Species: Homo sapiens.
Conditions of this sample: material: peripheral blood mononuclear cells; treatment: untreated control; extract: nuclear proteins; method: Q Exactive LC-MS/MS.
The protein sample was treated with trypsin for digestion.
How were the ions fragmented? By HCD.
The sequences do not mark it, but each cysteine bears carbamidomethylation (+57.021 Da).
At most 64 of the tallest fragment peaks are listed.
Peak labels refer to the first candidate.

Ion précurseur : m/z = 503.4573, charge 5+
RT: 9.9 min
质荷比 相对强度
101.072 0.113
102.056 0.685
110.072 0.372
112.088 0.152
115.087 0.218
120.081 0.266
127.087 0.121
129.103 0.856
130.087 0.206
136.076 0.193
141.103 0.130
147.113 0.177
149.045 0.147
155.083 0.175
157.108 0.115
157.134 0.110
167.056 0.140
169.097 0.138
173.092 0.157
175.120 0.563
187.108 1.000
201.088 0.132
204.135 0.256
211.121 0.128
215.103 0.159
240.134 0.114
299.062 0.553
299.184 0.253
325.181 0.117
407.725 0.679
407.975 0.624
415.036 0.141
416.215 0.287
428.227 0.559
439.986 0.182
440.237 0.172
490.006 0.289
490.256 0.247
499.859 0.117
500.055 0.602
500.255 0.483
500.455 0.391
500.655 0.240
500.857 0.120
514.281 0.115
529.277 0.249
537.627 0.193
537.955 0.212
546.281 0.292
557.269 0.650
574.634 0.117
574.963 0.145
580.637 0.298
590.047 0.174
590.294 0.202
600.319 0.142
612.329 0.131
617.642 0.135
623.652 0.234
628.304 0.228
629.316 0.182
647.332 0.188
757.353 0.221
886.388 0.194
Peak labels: 101.072 imm. Q, 102.056 imm. E, 112.088 imm. R-NH3, 157.108 y(1)-H2O, 175.120 y(1), 211.121 b(2)-NH3, 299.184 b(3), 325.181 y(8)+++, 428.227 b(4), 499.859 p-H2O^5, 500.055 p-NH3^5, 500.255 p-NH3^5 13C, 500.455 p-NH3^5 13C2, 500.655 p-NH3^5 13C3, 529.277 y(4)-NH3, 557.269 b(5), 600.319 y(5)-NH3, 628.304 b(6), 629.316 y(16)+++, 757.353 b(7), 886.388 b(8)
Suggested sequence: RAAEEAEEARVQAEREAAQSRR, 0.90
Modifications: none
Formula: C99H169N39O38
Precursor mass error: +0.4 ppm
Matched intensity: 37%
Protein: Plectin (PLEC, Q15149)
Residues: 2225-2246
Taxon: Homo sapiens
Precursor neutral mass: 2512.250 Da
Order taken from the database: R1-A3, A9-E14, R15-R21